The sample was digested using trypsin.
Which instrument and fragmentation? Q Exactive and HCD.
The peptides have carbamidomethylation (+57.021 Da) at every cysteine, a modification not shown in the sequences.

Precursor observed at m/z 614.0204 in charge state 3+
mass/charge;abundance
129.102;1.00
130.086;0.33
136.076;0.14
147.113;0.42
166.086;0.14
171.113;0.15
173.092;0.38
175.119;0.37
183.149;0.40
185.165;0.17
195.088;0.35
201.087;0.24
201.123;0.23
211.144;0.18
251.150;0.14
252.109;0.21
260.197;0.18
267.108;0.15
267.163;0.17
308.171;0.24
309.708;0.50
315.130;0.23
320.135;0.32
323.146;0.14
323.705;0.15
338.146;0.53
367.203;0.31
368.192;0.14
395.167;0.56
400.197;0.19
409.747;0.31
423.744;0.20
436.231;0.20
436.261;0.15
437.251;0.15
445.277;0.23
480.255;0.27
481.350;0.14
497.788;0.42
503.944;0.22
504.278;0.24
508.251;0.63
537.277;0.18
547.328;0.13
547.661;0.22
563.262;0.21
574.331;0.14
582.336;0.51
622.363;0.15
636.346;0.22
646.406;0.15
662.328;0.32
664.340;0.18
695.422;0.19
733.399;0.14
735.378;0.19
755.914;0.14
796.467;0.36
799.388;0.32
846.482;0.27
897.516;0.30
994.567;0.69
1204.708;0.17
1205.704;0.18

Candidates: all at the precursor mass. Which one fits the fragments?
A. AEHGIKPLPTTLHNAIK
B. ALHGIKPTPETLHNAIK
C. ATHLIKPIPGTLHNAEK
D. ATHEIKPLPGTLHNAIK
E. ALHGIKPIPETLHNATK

(A)

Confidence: near certain, 99%
Matched peaks: y1-H2O (129.102); y9 (994.567); b5 (508.251); b4 (395.167); b3 (338.146); y5 (582.336); y1 (147.113); y9 2+ (497.788); internal-PL-CO (183.149); a2 (173.092); y7 (796.467); internal-HG (195.088); y1-NH3 (130.086); b3-H2O (320.135); b7 2+ (367.203); y8 (897.516); b8 (846.482); a5 (480.255); b2 (201.087); internal-HGI (308.171); y4 (445.277); y15 3+ M+1 (547.661); b6 (636.346); internal-HN (252.109); b8 2+ (423.744); internal-LHNA (436.231); y6 (695.422); internal-PL (211.144); y2 (260.197); y11 M+1 (1205.704); internal-PTTLHN (664.340); y11 (1204.708); internal-EH (267.108); internal-GI (171.113); internal-HNA (323.146); internal-LH (251.150); b7 (733.399); y15 3+ (547.328)